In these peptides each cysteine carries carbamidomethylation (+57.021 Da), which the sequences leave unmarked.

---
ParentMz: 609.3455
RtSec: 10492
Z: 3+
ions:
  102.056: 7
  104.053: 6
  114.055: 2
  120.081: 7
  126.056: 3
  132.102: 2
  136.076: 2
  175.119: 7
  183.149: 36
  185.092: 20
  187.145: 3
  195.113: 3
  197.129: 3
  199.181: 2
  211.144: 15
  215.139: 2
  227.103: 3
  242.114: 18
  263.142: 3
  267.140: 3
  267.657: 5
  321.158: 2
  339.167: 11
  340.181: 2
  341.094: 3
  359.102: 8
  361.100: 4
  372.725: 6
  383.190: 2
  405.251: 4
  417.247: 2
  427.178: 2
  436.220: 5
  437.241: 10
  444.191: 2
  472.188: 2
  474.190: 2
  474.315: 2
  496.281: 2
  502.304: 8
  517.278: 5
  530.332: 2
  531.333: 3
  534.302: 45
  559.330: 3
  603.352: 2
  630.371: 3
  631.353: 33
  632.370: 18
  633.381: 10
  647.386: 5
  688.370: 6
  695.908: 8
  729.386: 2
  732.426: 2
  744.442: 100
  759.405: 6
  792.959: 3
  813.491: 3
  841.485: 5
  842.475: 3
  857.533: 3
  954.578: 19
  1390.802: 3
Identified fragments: y_1 175.12; y_4 534.30; y_4²⁺ 267.66; y_5 647.39; y_6 744.44; y_6²⁺ 372.73; y_7 857.53; y_8 954.58; y_12 1390.80; y_12²⁺ 695.91; y_14²⁺ 792.96; b_1 114.06; b_2 185.09; b_3 242.11; b_4 339.17; b_5 436.22; y_4-NH3 517.28; b_4-H2O 321.16; internal-PL-CO 183.15; internal-PP 195.11; internal-PV 197.13; internal-PL 211.14; internal-EP 227.10; internal-PPPL 405.25; internal-PPLE 437.24; internal-PPPPL 502.30; immonium E 102.06; immonium Y 136.08
ID: [Acetyl]-AAGPPPPLEPIPLPVYR
Estimated confidence: secure, 99%
PTMs: acetylation on the N-terminus; Chemical formula: C88H136N20O22; Theoretical neutral mass: 1825.0138 Da; Intensity explained: 68%; Protein match: HIG1 hypoxia inducible domain family member 2A (HIGD2A, F1NUW0); Species: Gallus gallus; Measured neutral mass: 1825.015 Da

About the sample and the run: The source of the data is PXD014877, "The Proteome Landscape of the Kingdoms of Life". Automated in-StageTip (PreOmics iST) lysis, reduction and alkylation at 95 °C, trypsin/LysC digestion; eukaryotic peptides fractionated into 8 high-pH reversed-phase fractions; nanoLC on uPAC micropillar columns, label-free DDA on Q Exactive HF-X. Conditions of this sample: organism: Gallus gallus; fraction: high-pH fraction 7. The protease here was trypsin. Fragmentation was done with HCD.